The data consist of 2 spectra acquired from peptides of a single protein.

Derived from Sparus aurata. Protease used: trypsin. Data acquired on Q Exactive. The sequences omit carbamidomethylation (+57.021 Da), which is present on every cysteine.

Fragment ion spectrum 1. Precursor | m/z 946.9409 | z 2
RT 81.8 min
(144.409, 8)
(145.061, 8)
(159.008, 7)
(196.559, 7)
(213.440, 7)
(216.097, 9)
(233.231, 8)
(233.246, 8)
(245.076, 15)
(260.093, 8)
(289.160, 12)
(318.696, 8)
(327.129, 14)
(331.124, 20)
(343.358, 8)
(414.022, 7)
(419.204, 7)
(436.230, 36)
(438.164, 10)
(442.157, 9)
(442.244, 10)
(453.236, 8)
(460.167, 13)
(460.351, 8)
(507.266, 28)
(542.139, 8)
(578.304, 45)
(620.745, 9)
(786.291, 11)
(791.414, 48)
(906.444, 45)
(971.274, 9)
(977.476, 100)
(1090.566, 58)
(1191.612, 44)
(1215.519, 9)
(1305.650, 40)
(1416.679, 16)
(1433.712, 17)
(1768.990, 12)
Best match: SGADEQNTLADNVAAFNR, probability 99%
Annotated peaks:
m/z 145.061: b2
m/z 216.097: b3
m/z 245.076: internal DE
m/z 289.160: y2
m/z 331.124: b4
m/z 419.204: y3-NH3
m/z 436.230: y3
m/z 442.157: b5-H2O
m/z 460.167: b5
m/z 507.266: y4
m/z 578.304: y5
m/z 786.291: b8-NH3
m/z 791.414: y7
m/z 906.444: y8
m/z 977.476: y9
m/z 1090.566: y10
m/z 1191.612: y11
m/z 1305.650: y12
m/z 1416.679: y13-NH3
m/z 1433.712: y13

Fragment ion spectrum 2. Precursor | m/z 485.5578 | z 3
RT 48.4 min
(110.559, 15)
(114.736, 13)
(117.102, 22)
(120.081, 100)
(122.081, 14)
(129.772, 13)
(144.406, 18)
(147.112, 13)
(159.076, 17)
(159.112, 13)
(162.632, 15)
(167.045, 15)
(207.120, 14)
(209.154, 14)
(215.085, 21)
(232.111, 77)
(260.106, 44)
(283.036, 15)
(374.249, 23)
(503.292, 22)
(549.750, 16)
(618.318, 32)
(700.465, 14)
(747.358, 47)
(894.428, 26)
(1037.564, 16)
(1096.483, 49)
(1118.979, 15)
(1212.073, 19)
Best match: VCVSDFEDEARK, probability 99%
Annotated peaks:
m/z 120.081: imm. F
m/z 147.112: y1
m/z 232.111: a2
m/z 260.106: b2
m/z 374.249: y3
m/z 503.292: y4
m/z 618.318: y5
m/z 747.358: y6
m/z 894.428: y7
m/z 1096.483: y9

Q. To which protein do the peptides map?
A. (S)-2-hydroxy-acid oxidase (hao1, A0A671VAE1).

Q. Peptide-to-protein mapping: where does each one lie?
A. VCVSDFEDEARK (6-17), SGADEQNTLADNVAAFNR (29-46).

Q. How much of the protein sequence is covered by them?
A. covered=30; length=373 residues; coverage=8%